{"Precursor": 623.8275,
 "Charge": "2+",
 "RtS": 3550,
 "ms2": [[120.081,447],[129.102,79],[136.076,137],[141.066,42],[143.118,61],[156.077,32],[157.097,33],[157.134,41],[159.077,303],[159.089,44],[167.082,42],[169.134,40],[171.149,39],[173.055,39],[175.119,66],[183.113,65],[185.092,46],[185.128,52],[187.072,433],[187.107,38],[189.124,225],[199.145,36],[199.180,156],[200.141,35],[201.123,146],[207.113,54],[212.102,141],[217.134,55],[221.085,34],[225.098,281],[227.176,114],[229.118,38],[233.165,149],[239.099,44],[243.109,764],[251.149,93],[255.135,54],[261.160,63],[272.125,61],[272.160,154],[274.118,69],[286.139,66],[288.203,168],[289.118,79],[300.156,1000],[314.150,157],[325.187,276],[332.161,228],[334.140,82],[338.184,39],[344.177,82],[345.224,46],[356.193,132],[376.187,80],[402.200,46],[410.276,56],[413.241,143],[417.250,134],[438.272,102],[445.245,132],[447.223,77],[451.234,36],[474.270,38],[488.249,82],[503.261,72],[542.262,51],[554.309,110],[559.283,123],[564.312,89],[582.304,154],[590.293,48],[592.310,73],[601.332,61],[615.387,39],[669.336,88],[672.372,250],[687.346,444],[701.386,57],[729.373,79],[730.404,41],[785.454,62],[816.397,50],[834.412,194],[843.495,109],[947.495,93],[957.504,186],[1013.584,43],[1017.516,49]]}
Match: DAILFPSFIHS
Match probability: 0.50
Could also be: DALLFPSFIHS 0.50
These differ only by I and L, which have the same mass.
Peak assignments for the leading candidate:
| m/z | ion |
|---|---|
| 243.11 | y2 |
| 356.19 | y3 |
| 503.26 | y4 |
| 590.29 | y5 |
| 687.35 | y6 |
| 344.18 | y6 2+ |
| 834.41 | y7 |
| 947.50 | y8 |
| 187.07 | b2 |
| 300.16 | b3 |
| 413.24 | b4 |
| 225.10 | y2-H2O |
| 338.18 | y3-H2O |
| 669.34 | y6-H2O |
| 816.40 | y7-H2O |
| 159.08 | a2 |
| 272.16 | a3 |
| 157.10 | PS-CO internal |
| 157.13 | AI-CO internal |
| 167.08 | PS-H2O internal |
| 185.09 | PS internal |
| 185.13 | AI internal |
| 199.18 | IL-CO internal |
| 227.18 | IL internal |
| 233.17 | LF-CO internal |
| 251.15 | IH internal |
| 261.16 | LF internal |
| 314.15 | FPS-H2O internal |
| 332.16 | FPS internal |
| 445.25 | LFPS internal |
| 582.30 | PSFIH internal |
| 120.08 | imm F |

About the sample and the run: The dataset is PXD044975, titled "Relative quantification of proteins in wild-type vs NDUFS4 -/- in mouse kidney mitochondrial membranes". Organism of origin: Mus musculus. Kidney mitochondrial membranes (20 µg) digested with trypsin in 0.5% deoxycholate for 48 h; deoxycholate removed by ethyl acetate extraction; nano C18 reverse-phase LC, 84 min gradient; Q Exactive Plus, HCD top-10 DDA, label-free. Experimental condition: material: kidney mitochondrial membranes; genotype: wild type; health: healthy; time: age 4-5 weeks. For digestion, trypsin was used. Note that fragmentation was by HCD.